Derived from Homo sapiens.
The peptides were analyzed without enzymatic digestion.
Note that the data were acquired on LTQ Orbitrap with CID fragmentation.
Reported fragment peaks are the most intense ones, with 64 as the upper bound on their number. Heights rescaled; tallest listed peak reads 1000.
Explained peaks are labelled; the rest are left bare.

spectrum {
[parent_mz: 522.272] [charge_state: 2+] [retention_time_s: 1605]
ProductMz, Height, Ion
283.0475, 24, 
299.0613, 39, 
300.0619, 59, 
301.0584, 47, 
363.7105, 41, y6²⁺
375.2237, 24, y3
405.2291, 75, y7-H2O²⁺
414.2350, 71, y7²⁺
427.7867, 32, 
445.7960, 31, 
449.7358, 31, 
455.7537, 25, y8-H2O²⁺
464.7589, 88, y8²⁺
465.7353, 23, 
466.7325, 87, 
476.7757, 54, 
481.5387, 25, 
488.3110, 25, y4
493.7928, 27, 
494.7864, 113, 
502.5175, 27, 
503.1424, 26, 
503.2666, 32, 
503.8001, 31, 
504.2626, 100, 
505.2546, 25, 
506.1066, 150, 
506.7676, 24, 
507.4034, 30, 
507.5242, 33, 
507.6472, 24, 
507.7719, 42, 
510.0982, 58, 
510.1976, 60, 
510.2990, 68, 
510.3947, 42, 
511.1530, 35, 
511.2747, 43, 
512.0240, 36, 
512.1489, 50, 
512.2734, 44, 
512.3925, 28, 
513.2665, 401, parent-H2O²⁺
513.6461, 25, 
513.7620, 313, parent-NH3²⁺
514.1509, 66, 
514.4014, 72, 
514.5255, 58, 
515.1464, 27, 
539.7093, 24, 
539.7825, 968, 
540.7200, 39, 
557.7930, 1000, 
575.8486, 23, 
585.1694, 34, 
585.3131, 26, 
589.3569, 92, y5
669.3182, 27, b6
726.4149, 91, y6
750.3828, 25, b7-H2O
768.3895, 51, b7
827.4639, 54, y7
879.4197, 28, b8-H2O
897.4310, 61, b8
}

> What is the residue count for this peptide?
Residue count: 9.

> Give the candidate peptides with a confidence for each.
1. DTTHTLVEK, near certain

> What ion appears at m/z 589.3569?
m/z 589.3569 is due to y5, that is, the last 5 residues (TLVEK), charge 1+.

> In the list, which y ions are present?
y3, y4, y5, y6, y7 and y8.